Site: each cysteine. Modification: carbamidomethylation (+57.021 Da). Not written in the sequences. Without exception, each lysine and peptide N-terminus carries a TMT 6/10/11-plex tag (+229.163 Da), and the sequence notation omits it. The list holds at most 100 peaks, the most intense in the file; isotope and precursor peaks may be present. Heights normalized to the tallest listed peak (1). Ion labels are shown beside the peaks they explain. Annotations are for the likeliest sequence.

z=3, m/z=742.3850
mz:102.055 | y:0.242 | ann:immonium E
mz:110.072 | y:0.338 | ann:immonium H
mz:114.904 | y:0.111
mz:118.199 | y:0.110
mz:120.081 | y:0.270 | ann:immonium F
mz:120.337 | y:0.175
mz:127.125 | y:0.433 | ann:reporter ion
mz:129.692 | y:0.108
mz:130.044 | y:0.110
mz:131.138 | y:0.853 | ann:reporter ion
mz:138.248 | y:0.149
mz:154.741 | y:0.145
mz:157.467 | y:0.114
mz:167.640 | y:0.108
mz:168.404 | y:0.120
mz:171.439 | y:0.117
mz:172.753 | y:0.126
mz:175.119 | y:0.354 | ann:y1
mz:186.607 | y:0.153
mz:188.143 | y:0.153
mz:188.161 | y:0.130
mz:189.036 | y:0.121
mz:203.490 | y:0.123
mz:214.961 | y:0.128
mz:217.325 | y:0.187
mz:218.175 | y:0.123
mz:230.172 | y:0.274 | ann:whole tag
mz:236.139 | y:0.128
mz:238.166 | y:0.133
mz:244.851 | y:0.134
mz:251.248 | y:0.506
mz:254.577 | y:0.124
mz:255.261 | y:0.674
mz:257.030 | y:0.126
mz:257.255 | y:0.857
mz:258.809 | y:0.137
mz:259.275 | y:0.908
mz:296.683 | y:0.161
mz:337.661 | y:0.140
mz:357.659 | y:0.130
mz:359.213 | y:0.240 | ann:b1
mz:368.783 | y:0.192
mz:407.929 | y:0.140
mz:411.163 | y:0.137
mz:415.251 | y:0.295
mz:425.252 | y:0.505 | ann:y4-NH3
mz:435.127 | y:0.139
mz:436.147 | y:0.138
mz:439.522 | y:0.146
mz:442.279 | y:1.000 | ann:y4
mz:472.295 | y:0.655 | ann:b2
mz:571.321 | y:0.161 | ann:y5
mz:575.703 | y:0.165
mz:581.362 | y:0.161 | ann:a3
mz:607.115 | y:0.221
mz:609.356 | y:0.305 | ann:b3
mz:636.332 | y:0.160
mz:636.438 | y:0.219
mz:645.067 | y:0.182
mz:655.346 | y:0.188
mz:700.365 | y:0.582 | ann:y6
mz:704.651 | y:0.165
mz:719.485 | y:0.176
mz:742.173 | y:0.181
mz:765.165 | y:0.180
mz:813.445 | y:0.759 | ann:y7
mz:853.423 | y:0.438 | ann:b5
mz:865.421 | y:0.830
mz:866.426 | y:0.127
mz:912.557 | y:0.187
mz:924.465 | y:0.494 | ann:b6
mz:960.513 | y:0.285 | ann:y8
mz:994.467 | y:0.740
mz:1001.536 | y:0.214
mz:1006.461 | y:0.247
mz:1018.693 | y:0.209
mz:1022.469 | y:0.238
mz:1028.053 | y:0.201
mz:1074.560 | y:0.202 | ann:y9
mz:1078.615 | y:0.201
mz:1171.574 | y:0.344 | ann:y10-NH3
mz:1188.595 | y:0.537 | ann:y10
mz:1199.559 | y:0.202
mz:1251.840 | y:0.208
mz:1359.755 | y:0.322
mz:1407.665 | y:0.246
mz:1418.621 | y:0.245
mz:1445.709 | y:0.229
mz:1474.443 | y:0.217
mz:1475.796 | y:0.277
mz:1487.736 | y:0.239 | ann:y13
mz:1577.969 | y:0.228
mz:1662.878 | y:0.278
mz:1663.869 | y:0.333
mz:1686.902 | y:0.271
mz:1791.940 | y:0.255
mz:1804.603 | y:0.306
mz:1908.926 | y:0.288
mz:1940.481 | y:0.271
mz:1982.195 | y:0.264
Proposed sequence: ELHEDAINNFIEEPGLR (confidence 0.99)
Modifications: only the fixed ones; Chemical formula: C95[13C]4H154N25[15N]O32; Precursor error: +0.2 ppm; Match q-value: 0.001; Protein match: Dynein heavy chain, axonemal (MGAL_10B063052, A0A8B6HBF9); Position in protein: 120-136; Species: Mytilus galloprovincialis; Residues whose order the peaks leave open: P14-L16

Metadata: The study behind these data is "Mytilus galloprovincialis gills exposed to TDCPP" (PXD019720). The sample analysed here came from Mytilus galloprovincialis. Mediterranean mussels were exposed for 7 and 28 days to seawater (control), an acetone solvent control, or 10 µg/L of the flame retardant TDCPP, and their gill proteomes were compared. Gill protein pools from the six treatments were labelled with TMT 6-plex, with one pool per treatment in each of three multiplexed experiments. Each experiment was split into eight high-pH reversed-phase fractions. Recorded for this sample: run type: fraction series; material: gills; mixed conditions: control, solvent control (acetone) and TDCPP 10 µg/L at 7 and 28 days; extract: high pH reversed-phase peptide fraction; fraction: fraction 2. Peptides were produced with trypsin as the protease. Spectra from LTQ Orbitrap Elite.